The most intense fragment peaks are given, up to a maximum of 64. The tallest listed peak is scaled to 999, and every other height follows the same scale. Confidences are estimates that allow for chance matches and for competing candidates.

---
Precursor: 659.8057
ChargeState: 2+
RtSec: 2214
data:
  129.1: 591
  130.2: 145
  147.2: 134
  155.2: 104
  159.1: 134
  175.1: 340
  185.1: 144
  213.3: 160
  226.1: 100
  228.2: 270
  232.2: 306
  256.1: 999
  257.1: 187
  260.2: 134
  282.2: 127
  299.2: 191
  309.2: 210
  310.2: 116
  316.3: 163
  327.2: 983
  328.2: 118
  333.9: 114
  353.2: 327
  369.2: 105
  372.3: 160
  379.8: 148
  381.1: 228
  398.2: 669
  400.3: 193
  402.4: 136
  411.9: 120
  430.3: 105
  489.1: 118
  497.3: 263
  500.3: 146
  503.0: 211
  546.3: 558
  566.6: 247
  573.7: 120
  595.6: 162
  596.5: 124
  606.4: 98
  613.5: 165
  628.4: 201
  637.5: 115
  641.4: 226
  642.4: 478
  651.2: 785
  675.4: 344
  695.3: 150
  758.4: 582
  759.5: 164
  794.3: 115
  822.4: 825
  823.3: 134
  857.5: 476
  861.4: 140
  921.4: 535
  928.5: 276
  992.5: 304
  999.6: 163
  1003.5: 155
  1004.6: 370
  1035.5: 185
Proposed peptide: (+26)-DNAAVM(ox)EGSAVGR
Certainty: fair, 80%
Measured neutral mass: 1317.597 Da
Labelled peaks: 175.1 = y1; 232.2 = y2; 402.4 = y4; 546.3 = y6; 675.4 = y7; 822.4 = y8; 411.9 = y8++; 921.4 = y9; 992.5 = y10; 256.1 = b2; 327.2 = b3; 398.2 = b4; 497.3 = b5; 309.2 = b3-H2O; 381.1 = b4-NH3; 228.2 = a2; 299.2 = a3; 651.2 = precursor-H2O++; 823.3 = y8 M+1

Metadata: Organism: Salmonella phage SPN3US. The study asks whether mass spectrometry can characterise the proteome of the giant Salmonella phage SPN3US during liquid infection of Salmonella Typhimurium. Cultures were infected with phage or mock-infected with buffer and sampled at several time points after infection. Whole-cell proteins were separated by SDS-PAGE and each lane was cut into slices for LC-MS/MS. Recorded for this sample: material: cells; medium: M9CA medium with glucose. Digestion enzyme: trypsin. Mass spectrometer used: Orbitrap Fusion Lumos. Fragment m/z values are accurate only to about 0.5.